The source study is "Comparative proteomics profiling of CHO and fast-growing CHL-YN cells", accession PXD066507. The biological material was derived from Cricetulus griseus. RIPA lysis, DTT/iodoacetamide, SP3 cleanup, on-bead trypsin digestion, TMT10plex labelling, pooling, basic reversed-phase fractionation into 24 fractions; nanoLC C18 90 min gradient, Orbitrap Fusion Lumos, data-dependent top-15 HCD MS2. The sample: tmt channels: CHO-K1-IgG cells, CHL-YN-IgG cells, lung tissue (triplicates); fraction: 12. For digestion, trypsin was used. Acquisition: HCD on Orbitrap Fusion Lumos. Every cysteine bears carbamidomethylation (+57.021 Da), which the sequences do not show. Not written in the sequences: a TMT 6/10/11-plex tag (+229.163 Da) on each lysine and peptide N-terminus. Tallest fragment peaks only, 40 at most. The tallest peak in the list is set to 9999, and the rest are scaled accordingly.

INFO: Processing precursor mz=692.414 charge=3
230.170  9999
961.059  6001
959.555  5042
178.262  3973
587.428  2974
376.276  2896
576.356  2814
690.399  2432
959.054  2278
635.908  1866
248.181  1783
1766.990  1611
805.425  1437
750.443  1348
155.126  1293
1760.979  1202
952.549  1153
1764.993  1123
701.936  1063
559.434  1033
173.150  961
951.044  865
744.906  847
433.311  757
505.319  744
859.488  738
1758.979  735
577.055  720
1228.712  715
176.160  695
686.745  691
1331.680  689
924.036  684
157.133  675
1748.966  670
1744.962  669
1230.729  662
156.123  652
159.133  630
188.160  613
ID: KGPGKN(+0.98)DNAEK
ID confidence: 98%
Competing matches: nothing close
Modifications: deamidation on N6
Formula: C79[13C]16H159N19[15N]4O27
Theoretical neutral mass: 2074.2194 Da
Measured neutral mass: 2074.220 Da
Ions assigned: 230.17 (intact tag) | 376.28 (y1) | 505.32 (y2) | 559.43 (a1) | 576.36 (y3) | 587.43 (b1) | 635.91 (b6^2) | 686.75 (precursor-NH3^3) | 690.40 (y4) | 744.91 (y10^2) | 750.44 (b8^2) | 805.43 (y5)